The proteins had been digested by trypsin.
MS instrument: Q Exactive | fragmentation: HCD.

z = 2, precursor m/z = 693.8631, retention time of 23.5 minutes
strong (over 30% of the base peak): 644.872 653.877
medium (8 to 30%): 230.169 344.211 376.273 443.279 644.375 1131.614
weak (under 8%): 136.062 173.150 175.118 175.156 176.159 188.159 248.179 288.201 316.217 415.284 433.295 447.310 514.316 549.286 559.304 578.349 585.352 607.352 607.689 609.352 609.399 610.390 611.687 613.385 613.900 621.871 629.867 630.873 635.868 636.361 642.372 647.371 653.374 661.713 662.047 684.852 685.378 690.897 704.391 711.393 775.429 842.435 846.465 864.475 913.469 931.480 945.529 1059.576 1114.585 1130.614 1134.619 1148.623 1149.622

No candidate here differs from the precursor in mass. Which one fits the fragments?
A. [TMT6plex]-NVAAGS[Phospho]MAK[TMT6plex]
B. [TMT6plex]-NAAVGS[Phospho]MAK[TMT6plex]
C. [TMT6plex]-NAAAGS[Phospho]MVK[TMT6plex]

The answer is [TMT6plex]-NVAAGS[Phospho]MAK[TMT6plex], option A.

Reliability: almost certain
Assigned peaks: 644.87 is parent-H3PO4++, 230.17 is cleaved tag, 443.28 is b2, 344.21 is b1, 376.27 is y1, 514.32 is b3, 846.47 is y7-H3PO4, 585.35 is b4, 578.35 is y3, 415.28 is a2, 775.43 is y6-H3PO4, 704.39 is y5-H3PO4, 711.39 is b6-H3PO4, 447.31 is y2, 945.53 is y8-H3PO4, 684.85 is parent-H2O++, 642.37 is b5, 316.22 is a1, 913.47 is b8-H3PO4, 842.44 is b7-H3PO4, 647.37 is y4-H3PO4